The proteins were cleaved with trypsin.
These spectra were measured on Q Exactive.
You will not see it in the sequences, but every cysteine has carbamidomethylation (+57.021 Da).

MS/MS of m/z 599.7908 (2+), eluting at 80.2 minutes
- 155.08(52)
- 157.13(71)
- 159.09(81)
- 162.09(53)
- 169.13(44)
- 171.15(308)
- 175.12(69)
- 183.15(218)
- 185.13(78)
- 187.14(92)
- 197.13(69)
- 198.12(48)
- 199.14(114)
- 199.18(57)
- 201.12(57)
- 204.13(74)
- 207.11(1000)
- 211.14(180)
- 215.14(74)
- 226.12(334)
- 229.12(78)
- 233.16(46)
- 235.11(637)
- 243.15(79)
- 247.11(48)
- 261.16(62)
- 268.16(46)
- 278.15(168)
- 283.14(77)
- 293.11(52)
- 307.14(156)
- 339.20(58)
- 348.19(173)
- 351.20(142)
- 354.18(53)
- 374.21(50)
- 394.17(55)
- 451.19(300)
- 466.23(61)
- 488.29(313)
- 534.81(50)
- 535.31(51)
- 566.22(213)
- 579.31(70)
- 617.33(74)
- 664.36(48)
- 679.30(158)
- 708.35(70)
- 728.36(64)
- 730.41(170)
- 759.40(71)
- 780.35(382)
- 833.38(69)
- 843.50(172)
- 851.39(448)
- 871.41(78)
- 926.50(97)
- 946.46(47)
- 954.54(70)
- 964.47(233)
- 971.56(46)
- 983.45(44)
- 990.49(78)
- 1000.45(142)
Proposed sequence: SFLATLDGSCK
ID confidence: almost certain, 99%
Could also be: none
Modified residues: only the fixed ones | Calculated monoisotopic mass: 1197.5700 Da | Order not fixed by the main ion series: S1-F2, C10-K11
Interpreted peaks: int. LA-CO 157.13, int. LA 185.13, int. TL-CO 187.14, int. TL-H2O 197.13, int. LD-CO 201.12, a2+ 207.11, int. TL 215.14, int. LD 229.12, int. FL-CO 233.16, b2+ 235.11, int. FL 261.16, y2+ 307.14, b3+ 348.19, y3+ 394.17, y4+ 451.19, y5+ 566.22, y6+ 679.30, y7+ 780.35, y8-H2O+ 833.38, y8+ 851.39, y9-H2O+ 946.46, y9+ 964.47